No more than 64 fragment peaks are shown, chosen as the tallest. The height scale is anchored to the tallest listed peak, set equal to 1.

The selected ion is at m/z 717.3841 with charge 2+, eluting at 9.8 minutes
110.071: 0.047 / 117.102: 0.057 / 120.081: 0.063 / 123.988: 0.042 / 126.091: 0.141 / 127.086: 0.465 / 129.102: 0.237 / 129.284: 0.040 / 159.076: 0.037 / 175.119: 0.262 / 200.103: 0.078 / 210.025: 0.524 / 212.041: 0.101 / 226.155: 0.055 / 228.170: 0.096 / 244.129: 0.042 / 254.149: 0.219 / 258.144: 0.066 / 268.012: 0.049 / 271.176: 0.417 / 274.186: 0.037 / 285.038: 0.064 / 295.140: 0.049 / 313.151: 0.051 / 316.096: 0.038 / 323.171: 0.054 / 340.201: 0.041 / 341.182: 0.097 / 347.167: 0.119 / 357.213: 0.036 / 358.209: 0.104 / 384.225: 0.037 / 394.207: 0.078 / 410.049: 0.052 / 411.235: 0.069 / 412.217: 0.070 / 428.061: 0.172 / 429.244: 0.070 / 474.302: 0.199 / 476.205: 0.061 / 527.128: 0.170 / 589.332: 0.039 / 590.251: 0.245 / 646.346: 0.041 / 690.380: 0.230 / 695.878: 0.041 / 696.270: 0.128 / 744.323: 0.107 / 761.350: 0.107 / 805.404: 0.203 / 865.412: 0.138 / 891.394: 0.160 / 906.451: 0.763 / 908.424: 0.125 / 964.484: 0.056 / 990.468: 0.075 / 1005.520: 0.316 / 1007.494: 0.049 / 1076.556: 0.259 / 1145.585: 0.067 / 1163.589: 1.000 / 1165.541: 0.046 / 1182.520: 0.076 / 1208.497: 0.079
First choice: VK(+43.01)SAVTDTDTVVR (0.65); (+43.01)-VKSAVTDTDTVVR (0.25)
Same sequence; the site is what is uncertain.
From protein: Tryptophan--tRNA ligase 2 (trpS2, Q9KZA7)
Protein positions: 226-238
Taxon: Streptomyces coelicolor
Neutral mass: 1432.754 Da
Peak labels, taking the likeliest candidate: internal SA = 159.076; y1 = 175.119; b2-NH3 = 254.149; internal SAV = 258.144; b2 = 271.176; y2 = 274.186; b3-H2O = 340.201; b3-NH3 = 341.182; b3 = 358.209; b4-H2O = 411.235; b4-NH3 = 412.217; b4 = 429.244; y4 = 474.302; y5 = 589.332; y6 = 690.380; y7 = 805.404; y8 = 906.451; y9 = 1005.520; y10 = 1076.556; y11-H2O = 1145.585; y11 = 1163.589

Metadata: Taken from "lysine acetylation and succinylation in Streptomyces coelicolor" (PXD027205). The specimen is from Streptomyces coelicolor. Mycelium from TSB with 50 mM glucose was lysed in urea buffer with deacetylase inhibitors, TCA-precipitated and trypsin-digested. Acetyl- or succinyl-lysine peptides were enriched with antibody beads and run by nanoLC-MS/MS, data-dependent top 20, on a Q Exactive Orbitrap. Recorded for this sample: strain: M145; material: mycelium cells; medium: TSB with 50 mM glucose; time: log phase, 2 days. The proteins had been digested by trypsin. Instrument used: Q Exactive HF-X. Fragmentation used: HCD.